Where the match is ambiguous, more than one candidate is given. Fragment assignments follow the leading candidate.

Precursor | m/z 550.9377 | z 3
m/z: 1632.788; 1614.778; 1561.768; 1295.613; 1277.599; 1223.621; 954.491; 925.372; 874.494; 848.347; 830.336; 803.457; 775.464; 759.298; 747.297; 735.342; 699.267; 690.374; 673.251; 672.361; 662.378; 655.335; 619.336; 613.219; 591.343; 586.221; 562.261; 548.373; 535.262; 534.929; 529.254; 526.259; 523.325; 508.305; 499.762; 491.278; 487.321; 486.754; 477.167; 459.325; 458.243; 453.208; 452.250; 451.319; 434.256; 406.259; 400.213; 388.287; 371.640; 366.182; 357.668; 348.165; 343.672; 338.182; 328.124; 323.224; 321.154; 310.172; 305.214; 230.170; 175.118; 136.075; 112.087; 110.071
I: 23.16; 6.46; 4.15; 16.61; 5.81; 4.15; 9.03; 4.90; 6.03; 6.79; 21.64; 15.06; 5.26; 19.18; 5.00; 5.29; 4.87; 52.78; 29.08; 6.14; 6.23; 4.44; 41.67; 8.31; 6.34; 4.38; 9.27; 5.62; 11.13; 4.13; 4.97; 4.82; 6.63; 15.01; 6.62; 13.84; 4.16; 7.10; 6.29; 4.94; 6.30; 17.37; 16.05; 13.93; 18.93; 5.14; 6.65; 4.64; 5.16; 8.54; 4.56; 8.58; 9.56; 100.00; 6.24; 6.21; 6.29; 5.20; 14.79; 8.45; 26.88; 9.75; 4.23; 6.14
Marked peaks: immonium R-NH3 = 112.087, immonium Y = 136.075, y1 = 175.118, intact tag = 305.214, y2-NH3 = 321.154, y2 = 338.182, a1 = 406.259, b1 = 434.256, y3 = 477.167, b2 = 491.278, a3 = 591.343, b3 = 619.336, a4 = 662.378, b4-H2O = 672.361, y5-NH3 = 673.251, b4 = 690.374, y6-H2O = 759.298, a5 = 775.464, b5 = 803.457, y7-H2O = 830.336, y7 = 848.347, b6 = 874.494, b10-H2O = 1295.613
Leading candidate: [TMTpro]-EGQALASNVDYR + an aluminium ion in place of three protons (+23.958 Da) (site open), good, 90%
Neutral mass: 1649.791 Da

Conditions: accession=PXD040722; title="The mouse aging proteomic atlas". Sample: Mus musculus. The sample: strain: C57BL/6J; genotype: wild type; mixed in run: ages 6, 15, 24 and 30 months. The digesting enzyme was trypsin. What were the spectra measured on? Orbitrap Fusion Lumos.